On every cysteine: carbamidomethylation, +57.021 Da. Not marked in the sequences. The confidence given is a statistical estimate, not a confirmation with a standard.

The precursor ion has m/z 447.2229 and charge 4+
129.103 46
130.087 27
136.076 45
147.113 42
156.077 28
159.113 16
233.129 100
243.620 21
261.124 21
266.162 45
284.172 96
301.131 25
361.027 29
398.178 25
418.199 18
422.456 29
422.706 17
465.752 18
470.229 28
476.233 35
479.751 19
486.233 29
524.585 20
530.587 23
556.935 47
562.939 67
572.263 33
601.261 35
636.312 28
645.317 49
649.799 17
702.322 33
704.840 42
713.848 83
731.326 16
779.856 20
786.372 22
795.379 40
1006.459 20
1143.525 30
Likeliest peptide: VPYHIRQYQDSDHK, probability 0.99
Elemental formula: C79H116N24O24
Precursor mass error: +1.7 ppm
Explained intensity: 70%
Backbone bonds with an ion: 8 of 13
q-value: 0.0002
Measured neutral mass: 1784.862 Da
Order not shown by the fragments: I5-Q9, S11-D12
Ions assigned:
147.113 → y1
284.172 → y2
486.233 → y4
243.620 → y4^2
601.261 → y5
301.131 → y5^2
645.317 → y10^2
713.848 → y11^2
476.233 → y11^3
795.379 → y12^2
530.587 → y12^3
562.939 → y13^3
422.456 → y13^4
129.103 → y1-18
130.087 → y1-17
266.162 → y2-18
636.312 → y10-18^2
704.840 → y11-18^2
786.372 → y12-18^2
233.129 → internal PY-28
261.124 → internal PY
136.076 → Y immonium
422.706 → y13^4 isotope

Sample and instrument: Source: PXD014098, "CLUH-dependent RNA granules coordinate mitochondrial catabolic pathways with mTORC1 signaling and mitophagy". Sample: Mus musculus. Sample conditions: material: primary hepatocytes; genotype: liver-specific Cluh knockout. Enzyme: trypsin. Instrument and fragmentation method: Q Exactive, HCD.